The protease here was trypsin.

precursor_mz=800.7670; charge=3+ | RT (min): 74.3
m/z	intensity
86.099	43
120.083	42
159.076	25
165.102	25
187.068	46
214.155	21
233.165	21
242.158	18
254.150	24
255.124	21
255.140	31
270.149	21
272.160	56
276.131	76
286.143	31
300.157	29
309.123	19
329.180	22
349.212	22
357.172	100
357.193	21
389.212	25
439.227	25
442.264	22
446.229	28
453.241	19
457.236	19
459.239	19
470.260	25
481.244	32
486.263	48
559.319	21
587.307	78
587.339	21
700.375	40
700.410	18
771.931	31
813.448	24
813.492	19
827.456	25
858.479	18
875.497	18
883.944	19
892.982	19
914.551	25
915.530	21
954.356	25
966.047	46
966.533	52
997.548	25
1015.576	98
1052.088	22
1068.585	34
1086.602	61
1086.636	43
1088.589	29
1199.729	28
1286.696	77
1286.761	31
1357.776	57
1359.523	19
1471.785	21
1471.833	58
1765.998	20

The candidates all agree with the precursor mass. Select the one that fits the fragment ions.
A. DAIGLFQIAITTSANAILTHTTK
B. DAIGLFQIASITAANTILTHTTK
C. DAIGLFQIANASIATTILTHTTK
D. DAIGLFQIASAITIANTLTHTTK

Answer: C

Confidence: 0.99
Peak annotations: b4 (357.172), y9 (1015.576), y5 (587.307), y10 (1086.602), y14 (1471.833), y13 (1357.776), a3 (272.160), y4 (486.263), b2 (187.068), y18(2+) (966.047), immonium L/I (86.099), immonium F (120.083), y10-18 (1068.585), y15(2+) (771.931), b3 (300.157), y9-18 (997.548), a2 (159.076), b5 (470.260), y3 (349.212), y17-18 (1765.998), y7 (813.492), y6 (700.410), b8 (858.479)